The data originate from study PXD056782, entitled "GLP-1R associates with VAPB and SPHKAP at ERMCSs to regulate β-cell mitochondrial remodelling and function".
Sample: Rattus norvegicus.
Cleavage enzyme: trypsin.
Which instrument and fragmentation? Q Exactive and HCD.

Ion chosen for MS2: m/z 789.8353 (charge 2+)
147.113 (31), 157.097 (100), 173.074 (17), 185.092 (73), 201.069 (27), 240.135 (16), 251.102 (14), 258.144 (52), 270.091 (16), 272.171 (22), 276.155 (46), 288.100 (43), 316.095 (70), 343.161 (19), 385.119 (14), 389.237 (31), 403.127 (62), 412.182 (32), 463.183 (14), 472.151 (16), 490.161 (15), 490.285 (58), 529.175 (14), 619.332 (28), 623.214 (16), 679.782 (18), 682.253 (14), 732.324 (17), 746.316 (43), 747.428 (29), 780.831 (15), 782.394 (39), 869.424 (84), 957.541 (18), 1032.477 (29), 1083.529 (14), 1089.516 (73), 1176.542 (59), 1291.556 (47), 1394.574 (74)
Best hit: SPCDSGYSYETIEK
How sure: 99%
Calculated mass: 1577.6556 Da; Error: +0.3 ppm; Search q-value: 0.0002; Protein match: Microtubule-associated protein 1B (Map1b, P15205); Protein positions: 1908-1921; Taxon: Rattus norvegicus; Observed mass: 1577.656 Da
Marked peaks: y1 (147.113), a2 (157.097), PC-CO internal (173.074), b2 (185.092), PC internal (201.069), YS internal (251.102), y2-H2O (258.144), b3-H2O (270.091), y2 (276.155), b3 (288.100), PCD internal (316.095), b4-H2O (385.119), y3 (389.237), b4 (403.127), b5-H2O (472.151), b5 (490.161), y4 (490.285), b6-H2O (529.175), y5 (619.332), PCDSGY internal (623.214), y13^2+ (746.316), precursor-H2O^2+ (780.831), y6 (782.394), y7 (869.424), y8 (1032.477), y9 (1089.516), y10 (1176.542), y11 (1291.556), y12 (1394.574)